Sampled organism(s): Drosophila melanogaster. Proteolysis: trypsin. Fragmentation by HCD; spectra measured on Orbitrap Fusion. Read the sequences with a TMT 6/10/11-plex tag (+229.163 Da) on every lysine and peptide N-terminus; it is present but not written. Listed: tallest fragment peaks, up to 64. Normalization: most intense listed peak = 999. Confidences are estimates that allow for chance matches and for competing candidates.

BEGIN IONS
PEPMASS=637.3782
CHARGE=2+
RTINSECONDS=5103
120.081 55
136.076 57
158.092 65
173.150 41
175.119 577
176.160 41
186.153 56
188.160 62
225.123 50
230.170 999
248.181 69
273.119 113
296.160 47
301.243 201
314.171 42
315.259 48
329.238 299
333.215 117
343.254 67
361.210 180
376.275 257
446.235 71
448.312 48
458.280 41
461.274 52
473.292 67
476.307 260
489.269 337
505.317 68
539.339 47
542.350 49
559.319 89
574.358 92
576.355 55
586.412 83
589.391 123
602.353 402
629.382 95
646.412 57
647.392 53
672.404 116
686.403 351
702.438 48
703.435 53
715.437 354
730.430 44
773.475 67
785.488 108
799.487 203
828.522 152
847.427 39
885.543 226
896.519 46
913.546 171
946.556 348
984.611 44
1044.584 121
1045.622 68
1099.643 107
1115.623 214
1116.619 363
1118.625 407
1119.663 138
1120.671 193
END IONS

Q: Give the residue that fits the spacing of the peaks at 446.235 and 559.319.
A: The residue mass of leucine or isoleucine (L/I) is 113.084, which matches the gap of 113.084.

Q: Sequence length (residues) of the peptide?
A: 9 residues.

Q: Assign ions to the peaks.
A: 158.092: y1-NH3 | 175.119: y1 | 230.170: intact tag | 273.119: y2-NH3 | 333.215: a1 | 361.210: b1 | 446.235: y4 | 461.274: a2 | 489.269: b2 | 559.319: y5 | 574.358: a3 | 602.353: b3 | 672.404: y6 | 715.437: b4 | 785.488: y7 | 828.522: b5 | 885.543: b6 | 896.519: y8-NH3 | 913.546: y8 | 984.611: b7 | 1099.643: b8

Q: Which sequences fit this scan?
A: MQIILGVDR (99%)